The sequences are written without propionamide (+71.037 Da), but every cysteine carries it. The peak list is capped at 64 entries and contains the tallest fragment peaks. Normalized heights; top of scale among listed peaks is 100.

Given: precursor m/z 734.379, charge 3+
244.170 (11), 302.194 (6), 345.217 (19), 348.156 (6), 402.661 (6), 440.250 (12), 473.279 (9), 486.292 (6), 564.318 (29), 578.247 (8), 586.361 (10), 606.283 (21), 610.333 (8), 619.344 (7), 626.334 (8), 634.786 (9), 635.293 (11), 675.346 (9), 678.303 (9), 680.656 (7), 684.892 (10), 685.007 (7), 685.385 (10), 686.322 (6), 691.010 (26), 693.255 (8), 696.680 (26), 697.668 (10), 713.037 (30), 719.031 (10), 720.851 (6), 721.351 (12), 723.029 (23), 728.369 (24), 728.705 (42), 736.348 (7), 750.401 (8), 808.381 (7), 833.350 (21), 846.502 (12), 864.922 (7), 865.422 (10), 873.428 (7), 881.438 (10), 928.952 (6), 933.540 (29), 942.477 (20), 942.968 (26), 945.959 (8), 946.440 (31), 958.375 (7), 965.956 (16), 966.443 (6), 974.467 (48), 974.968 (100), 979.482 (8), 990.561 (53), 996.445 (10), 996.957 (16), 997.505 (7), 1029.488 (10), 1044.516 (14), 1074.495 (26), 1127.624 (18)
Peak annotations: 244.170 is y2+ +PK, 345.217 is y3+ +T, 473.279 is y4+ +Q, 586.361 is y5+ +L, 846.502 is y7+ +LF, 933.540 is y8+ +S, 990.561 is y9+ +G, 1127.624 is y10+ +H, 564.318 is y10++, 684.892 is y12++ +LQ, 873.428 is y15++ +MMD, 833.350 is b7+, 946.440 is b8+ +L, 1074.495 is b9+ +Q, 606.283 is b10++ +H, 634.786 is b11++ +G, 678.303 is b12++ +S, 808.381 is b14++ +LF, 864.922 is b15++ +L, 928.952 is b16++ +Q, 979.482 is b17++ +T, 619.344 is y11-H2O++, 728.369 is p-H2O+++, 728.705 is p-NH3+++, 440.250 is internal-LQTP, 635.293 is b11++ isotope, 865.422 is b15++ isotope
Candidate: (+27.99)-LKGEMMDLQHGSLFLQTPK
Confidence in the match: medium
Observed mass: 2200.115 Da

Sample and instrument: Taxon: Homo sapiens. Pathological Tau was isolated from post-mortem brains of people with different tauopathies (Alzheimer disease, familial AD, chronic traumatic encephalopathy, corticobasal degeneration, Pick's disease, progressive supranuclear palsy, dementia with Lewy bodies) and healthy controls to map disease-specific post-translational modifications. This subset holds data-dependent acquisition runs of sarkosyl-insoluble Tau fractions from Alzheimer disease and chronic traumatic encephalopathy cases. The protein sample was treated with trypsin for digestion. The data come from timsTOF Pro.